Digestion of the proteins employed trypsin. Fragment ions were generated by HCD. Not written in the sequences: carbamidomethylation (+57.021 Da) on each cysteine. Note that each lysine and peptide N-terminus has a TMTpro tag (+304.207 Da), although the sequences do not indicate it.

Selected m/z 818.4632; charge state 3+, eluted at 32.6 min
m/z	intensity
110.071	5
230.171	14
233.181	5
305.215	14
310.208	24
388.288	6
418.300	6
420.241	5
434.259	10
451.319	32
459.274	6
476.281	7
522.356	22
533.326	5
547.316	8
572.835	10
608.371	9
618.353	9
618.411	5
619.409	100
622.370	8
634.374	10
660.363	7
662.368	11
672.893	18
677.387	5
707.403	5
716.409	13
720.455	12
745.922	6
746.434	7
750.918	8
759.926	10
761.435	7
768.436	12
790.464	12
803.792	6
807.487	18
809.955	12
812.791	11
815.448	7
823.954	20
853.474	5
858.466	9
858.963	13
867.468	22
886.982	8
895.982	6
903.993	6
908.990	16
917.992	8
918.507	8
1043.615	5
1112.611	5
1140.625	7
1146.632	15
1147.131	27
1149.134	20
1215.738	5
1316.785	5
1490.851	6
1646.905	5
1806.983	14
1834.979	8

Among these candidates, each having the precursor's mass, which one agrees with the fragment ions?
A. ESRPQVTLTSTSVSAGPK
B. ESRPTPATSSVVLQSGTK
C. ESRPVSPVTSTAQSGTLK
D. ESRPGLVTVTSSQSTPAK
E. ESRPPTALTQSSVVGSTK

Final answer: D, ESRPGLVTVTSSQSTPAK. The b and y ions that match come to 3 for A, 4 for B, 3 for C, 19 for D and 3 for E.

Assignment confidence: very high
Explained peaks:
m/z 451.319: y1 +K
m/z 522.356: y2 +A
m/z 619.409: y3 +P
m/z 310.208: y3++
m/z 720.455: y4 +T
m/z 807.487: y5 +S
m/z 434.259: b1 +E
m/z 677.387: b3 +SR
m/z 1043.615: b7
m/z 572.835: b8++ +T
m/z 622.370: b9++ +V
m/z 672.893: b10++ +T
m/z 716.409: b11++ +S
m/z 759.926: b12++ +S
m/z 1646.905: b13 +Q
m/z 823.954: b13++
m/z 867.468: b14++ +S
m/z 1834.979: b15 +T
m/z 917.992: b15++
m/z 790.464: y5-NH3
m/z 459.274: y6-H2O++
m/z 660.363: b3-NH3
m/z 707.403: b11-H2O++
m/z 750.918: b12-H2O++
m/z 815.448: b13-NH3++
m/z 858.466: b14-H2O++
m/z 858.963: b14-NH3++
m/z 908.990: b15-H2O++
m/z 1806.983: a15
m/z 812.791: precursor-NH3+++
m/z 305.215: tag ion